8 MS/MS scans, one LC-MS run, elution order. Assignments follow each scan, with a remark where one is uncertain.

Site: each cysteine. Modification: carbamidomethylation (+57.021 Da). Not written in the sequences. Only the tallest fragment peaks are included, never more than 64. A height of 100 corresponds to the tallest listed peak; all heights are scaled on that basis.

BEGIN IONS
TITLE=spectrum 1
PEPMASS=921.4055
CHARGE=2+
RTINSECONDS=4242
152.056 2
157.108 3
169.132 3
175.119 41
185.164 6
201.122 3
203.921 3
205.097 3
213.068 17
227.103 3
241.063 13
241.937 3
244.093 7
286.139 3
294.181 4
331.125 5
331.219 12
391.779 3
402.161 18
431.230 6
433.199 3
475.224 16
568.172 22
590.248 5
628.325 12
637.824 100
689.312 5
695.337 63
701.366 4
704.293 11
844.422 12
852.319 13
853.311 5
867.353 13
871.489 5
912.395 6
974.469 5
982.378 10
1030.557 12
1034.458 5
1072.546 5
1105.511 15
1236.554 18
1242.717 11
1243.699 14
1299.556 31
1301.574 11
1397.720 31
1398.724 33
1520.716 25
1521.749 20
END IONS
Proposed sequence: unidentified

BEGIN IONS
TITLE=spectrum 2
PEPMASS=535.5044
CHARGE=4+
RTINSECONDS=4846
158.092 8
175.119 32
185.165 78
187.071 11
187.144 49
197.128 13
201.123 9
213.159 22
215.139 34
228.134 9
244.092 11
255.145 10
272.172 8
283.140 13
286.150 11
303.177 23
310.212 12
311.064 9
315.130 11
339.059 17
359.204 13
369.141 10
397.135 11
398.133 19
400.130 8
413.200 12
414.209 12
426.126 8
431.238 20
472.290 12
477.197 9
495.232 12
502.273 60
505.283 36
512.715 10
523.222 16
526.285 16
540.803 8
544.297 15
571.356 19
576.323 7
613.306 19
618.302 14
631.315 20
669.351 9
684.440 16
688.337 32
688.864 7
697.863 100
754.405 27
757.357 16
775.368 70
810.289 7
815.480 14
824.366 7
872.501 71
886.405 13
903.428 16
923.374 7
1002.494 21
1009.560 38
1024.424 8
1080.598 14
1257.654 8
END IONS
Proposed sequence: unknown

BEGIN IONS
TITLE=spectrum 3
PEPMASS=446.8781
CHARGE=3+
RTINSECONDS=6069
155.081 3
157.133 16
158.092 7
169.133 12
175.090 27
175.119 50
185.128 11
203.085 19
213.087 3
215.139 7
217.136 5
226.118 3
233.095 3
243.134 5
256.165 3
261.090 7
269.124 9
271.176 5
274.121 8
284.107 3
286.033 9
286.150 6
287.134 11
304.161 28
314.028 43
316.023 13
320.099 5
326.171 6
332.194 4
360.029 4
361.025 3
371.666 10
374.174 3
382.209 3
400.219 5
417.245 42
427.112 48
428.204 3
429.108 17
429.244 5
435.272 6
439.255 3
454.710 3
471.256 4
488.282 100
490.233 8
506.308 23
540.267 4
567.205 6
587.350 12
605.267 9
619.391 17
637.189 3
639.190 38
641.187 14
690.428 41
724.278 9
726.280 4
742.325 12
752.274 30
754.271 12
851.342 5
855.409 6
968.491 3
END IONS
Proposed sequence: no reliable match

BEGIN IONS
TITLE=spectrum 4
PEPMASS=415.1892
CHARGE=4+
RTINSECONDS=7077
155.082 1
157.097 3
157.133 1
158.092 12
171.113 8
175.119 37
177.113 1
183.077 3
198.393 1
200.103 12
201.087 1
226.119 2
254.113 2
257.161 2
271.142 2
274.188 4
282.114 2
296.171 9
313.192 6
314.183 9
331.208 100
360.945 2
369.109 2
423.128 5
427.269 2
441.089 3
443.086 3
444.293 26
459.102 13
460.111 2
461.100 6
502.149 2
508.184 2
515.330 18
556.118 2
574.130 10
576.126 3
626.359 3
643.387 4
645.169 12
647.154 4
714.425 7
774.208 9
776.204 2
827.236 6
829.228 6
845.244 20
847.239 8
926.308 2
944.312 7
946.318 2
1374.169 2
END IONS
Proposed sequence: unidentified

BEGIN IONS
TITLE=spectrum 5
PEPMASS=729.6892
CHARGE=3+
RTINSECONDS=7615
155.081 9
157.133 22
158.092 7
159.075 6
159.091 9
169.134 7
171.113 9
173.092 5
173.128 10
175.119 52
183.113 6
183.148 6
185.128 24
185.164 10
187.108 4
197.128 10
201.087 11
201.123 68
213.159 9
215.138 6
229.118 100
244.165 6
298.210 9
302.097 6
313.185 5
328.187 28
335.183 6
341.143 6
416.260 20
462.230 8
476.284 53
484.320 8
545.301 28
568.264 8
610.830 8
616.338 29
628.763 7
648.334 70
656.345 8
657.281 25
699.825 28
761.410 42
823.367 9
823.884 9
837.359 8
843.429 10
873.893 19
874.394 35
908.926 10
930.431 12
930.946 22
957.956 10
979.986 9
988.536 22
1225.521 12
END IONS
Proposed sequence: unassigned

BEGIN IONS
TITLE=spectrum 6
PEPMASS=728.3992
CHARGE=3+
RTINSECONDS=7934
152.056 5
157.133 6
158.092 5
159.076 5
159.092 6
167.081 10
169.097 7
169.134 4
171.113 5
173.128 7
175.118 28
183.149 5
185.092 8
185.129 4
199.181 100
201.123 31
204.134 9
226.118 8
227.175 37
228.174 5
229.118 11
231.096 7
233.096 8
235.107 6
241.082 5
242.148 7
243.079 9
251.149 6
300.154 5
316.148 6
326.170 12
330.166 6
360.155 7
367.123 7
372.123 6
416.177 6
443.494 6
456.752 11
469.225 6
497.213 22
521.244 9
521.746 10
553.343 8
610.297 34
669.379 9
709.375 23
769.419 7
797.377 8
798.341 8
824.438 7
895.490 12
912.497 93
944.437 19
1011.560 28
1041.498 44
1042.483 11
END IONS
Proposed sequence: unassigned

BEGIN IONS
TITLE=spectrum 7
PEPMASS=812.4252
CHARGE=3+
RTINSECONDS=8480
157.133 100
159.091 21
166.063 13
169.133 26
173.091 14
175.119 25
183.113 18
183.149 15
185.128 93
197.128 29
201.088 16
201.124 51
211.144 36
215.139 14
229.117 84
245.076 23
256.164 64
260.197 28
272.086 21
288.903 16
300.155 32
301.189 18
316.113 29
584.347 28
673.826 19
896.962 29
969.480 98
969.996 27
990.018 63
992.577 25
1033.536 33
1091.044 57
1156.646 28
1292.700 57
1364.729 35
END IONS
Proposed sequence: unassigned

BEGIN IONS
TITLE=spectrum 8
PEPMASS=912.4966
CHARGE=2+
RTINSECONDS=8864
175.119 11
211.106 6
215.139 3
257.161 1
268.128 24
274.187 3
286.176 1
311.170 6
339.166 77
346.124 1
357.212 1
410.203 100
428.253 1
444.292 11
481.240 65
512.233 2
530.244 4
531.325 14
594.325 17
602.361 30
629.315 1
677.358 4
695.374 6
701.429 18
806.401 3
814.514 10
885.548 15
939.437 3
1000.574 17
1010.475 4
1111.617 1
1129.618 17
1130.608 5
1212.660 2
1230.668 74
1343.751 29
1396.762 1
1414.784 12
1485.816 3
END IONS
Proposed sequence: not identified

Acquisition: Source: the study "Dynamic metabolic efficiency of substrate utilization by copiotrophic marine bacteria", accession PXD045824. Species listed for the study: Alteromonas macleodii and Ruegeria pomeroyi DSS-3. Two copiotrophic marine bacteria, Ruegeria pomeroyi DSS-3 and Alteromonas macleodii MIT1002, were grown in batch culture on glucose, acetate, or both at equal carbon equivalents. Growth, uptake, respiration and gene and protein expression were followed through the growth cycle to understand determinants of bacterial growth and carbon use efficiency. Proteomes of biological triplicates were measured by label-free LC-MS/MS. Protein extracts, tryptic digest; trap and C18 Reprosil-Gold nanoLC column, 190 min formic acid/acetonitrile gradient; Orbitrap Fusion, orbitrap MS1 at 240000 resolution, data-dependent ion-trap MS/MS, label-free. Conditions of this sample: strain: DSS-3; material: cells; medium: acetate. enzyme=trypsin. Acquisition instrument: Orbitrap Fusion.